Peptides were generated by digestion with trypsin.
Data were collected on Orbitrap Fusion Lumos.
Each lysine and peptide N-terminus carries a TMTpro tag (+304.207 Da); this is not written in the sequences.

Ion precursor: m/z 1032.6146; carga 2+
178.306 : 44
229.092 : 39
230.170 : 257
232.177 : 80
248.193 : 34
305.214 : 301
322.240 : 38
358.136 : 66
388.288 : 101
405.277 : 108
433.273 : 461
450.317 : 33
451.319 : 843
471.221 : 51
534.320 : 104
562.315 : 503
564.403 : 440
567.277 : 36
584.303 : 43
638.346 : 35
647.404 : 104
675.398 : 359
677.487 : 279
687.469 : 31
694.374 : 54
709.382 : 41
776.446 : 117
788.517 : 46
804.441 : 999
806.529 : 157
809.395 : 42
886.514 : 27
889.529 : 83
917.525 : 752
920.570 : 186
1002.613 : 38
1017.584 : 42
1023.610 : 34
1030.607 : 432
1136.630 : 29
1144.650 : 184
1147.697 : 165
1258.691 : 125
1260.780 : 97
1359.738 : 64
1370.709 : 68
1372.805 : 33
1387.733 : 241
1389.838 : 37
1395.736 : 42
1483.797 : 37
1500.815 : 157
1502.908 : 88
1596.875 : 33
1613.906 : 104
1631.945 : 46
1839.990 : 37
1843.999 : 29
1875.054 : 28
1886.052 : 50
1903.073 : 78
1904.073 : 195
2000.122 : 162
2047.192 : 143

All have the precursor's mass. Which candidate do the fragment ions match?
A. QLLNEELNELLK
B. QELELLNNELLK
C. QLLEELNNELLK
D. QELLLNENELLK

Candidate B.

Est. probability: 99%
Matched peaks:
451.319  y1 +K
564.403  y2 +L
677.487  y3 +L
806.529  y4 +E
920.570  y5 +N
1147.697  y7 +LN
1260.780  y8 +L
1502.908  y10 +LE
1631.945  y11 +E
433.273  b1 +Q
562.315  b2 +E
675.398  b3 +L
804.441  b4 +E
917.525  b5 +L
1030.607  b6 +L
1144.650  b7 +N
1258.691  b8 +N
1387.733  b9 +E
1500.815  b10 +L
1613.906  b11 +L
788.517  y4-H2O
1017.584  y6-NH3
1372.805  y9-NH3
1370.709  b9-NH3
1483.797  b10-NH3
1596.875  b11-NH3
405.277  a1
534.320  a2
647.404  a3
776.446  a4
889.529  a5
1002.613  a6
1359.738  a9
1023.610  prec-H2O++
229.092  internal NN
358.136  internal NNE
471.221  internal LNNE
305.214  intact tag